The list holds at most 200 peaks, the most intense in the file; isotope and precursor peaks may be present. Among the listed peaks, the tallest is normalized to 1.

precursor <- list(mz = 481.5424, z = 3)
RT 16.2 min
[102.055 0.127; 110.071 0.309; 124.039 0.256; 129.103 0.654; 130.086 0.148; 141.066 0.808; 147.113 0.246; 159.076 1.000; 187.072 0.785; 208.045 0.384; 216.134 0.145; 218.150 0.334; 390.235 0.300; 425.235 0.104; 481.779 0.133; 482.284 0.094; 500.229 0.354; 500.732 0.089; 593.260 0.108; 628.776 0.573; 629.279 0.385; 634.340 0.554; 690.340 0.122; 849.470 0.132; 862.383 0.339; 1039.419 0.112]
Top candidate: GEAGEHGDGGADTAAK
Conf.: very strong
Formula: C56H87N19O26; Theoretical neutral mass: 1441.6070 Da; Mass error: -1.1 ppm; Bonds covered: 8 of 15; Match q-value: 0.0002; Neutral mass: 1441.605 Da; Order not fixed by the main ion series: G1-E2, G4-E5, G7-D8, G9-D12, T13-A14
Fragment annotation:
Imm-E: 102.055
Imm-H: 110.071
y1-H2O: 129.103
y1-NH3: 130.086
y1: 147.113
a2: 159.076
b2: 187.072
y2: 218.150
y4: 390.235
y11++: 500.229
y11++ M+1: 500.732
y13++: 593.260
y14++: 628.776
y14++ M+1: 629.279
y8: 690.340
y10: 862.383

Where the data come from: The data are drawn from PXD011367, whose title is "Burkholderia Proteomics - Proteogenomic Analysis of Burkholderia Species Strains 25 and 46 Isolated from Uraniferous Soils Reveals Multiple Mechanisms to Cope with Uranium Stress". This sample is of Burkholderia sp. H5.7(2011) origin. Sample details: strain: SRS-46; genome: SAMN08567954; material: cells; treatment: untreated (no uranium); dose: 0 µM uranium; time: 1 day; medium: 4 M medium with 0.04% yeast extract. The enzyme used for digestion was trypsin. Acquired on Q Exactive.